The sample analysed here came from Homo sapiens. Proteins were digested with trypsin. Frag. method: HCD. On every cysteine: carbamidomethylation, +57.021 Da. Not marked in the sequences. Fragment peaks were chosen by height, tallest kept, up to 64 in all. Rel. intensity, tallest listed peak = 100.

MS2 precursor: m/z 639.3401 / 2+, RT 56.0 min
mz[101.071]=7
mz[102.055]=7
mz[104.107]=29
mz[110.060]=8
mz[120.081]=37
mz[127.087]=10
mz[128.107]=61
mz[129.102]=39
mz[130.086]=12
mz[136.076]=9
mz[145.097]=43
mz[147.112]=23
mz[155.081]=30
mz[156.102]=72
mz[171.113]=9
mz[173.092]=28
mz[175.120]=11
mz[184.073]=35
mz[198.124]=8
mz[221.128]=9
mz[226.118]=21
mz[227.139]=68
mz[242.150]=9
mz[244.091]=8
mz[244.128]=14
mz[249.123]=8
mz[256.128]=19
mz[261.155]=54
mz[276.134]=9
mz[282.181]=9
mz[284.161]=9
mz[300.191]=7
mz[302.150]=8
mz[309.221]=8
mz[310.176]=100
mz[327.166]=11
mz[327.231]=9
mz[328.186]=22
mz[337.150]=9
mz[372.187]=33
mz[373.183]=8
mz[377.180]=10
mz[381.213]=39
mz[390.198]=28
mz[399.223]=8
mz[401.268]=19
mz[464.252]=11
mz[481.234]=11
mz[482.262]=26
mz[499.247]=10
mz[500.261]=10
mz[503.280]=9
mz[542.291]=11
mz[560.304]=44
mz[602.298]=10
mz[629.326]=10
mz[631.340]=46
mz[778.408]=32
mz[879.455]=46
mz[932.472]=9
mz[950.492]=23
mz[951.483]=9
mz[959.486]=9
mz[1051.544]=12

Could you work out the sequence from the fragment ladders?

The precursor at m/z 639.3401, charge 2+, has a neutral mass of 1276.666 Da.

y-ion series, C-terminus onward, starting at 19.018 (water plus a proton):
y1 147.112: +128.094 = K
y2 261.155: +114.043 = N
y3 390.198: +129.043 = E
y4 503.280: +113.082 = L/I
y5 560.304: +57.024 = G
y6 631.340: +71.036 = A
y7 778.408: +147.068 = F
y8 879.455: +101.047 = T
y9 950.492: +71.037 = A
y10 1051.544: +101.052 = T
Between the last y ion and the whole peptide (MH+): 226.13 = unidentified residues

b ions read from the N-terminal end; the starting point is a proton (1.007):
b1 156.102: +155.095 = L/I with the terminal +42.01
b2 227.139: +71.037 = A
b3 328.186: +101.047 = T
b4 399.223: +71.037 = A

The spectrum matches (ac)-LATATFAGIENK, whose calculated mass is 1276.666 Da. Note that the steps do not separate L from I.

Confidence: 0.99
Matched peaks: immonium E = 102.06, immonium F = 120.08, a1 = 128.11, y1-H2O = 129.10, y1-NH3 = 130.09, int. AT-CO = 145.10, y1 = 147.11, int. AT-H2O = 155.08, b1 = 156.10, int. GI = 171.11, int. AT = 173.09, int. TF-CO = 221.13, b2 = 227.14, int. AGI = 242.15, int. EN = 244.09, y2-NH3 = 244.13, int. TF = 249.12, y2 = 261.16, int. FAG = 276.13, a3 = 300.19, b3-H2O = 310.18, b3 = 328.19, y3-H2O = 372.19, int. TFAG = 377.18, b4-H2O = 381.21, y3 = 390.20, b4 = 399.22, b5-H2O = 482.26, y4 = 503.28, y5-H2O = 542.29, y5 = 560.30, b6-H2O = 629.33, y6 = 631.34, y7 = 778.41, y8 = 879.46, y9 = 950.49, y10 = 1051.54